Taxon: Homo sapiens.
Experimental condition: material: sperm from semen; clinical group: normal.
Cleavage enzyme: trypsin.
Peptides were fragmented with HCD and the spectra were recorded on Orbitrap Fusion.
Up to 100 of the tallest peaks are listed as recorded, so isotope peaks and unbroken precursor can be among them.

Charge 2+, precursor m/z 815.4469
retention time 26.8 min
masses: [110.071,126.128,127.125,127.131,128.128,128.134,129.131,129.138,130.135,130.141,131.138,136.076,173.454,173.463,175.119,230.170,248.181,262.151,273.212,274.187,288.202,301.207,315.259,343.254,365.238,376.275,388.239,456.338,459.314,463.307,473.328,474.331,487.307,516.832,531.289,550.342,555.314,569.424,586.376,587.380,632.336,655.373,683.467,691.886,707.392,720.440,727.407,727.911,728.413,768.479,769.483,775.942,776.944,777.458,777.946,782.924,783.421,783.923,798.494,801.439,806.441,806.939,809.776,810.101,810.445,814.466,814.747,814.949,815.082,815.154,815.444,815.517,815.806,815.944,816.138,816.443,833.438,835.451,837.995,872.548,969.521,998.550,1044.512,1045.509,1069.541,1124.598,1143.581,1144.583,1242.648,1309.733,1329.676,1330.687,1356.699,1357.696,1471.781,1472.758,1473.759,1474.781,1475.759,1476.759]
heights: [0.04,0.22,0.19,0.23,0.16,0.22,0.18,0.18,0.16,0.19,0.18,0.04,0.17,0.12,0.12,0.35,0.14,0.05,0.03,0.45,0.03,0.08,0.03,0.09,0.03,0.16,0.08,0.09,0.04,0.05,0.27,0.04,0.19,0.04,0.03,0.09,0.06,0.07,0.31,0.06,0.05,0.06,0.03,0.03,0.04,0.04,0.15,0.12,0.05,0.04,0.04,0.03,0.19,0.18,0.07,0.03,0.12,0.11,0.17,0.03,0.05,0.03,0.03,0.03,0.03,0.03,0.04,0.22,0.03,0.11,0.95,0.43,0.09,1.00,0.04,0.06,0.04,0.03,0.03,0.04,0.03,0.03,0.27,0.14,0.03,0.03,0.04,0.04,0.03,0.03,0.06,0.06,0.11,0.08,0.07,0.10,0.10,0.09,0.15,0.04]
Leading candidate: [+229.1629]-ASVVPWETAADVR
Certainty: 99%
Modifications: a TMT 6/10/11-plex tag on the N-terminus
Formula: C70[13C]4H117N18[15N]O22
Calculated monoisotopic mass: 1628.8725 Da
Error: +4.1 ppm
Bonds covered: 8 of 12
Taxon: Homo sapiens
Measured neutral mass: 1628.879 Da
Order not shown by the fragments: P5-E7, A9-D11
Fragment annotation: 126.13 tag reporter; 127.13 tag reporter; 127.13 tag reporter; 128.13 tag reporter; 128.13 tag reporter; 129.13 tag reporter; 129.14 tag reporter; 130.14 tag reporter; 130.14 tag reporter; 131.14 tag reporter; 175.12 y1; 230.17 intact tag; 273.21 a1; 274.19 y2; 301.21 b1; 388.24 b2; 459.31 a3; 487.31 b3; 531.29 y5; 586.38 b4; 587.38 b4 isotope; 632.34 y6; 806.44 prec-H2O²⁺; 806.94 prec-H2O²⁺ isotope; 815.44 prec²⁺; 815.94 prec²⁺ isotope; 816.44 prec²⁺ 2nd isotope; 998.55 b7; 1044.51 y9; 1045.51 y9 isotope; 1143.58 y10; 1144.58 y10 isotope; 1242.65 y11; 1329.68 y12; 1330.69 y12 isotope; 1356.70 b11; 1357.70 b11 isotope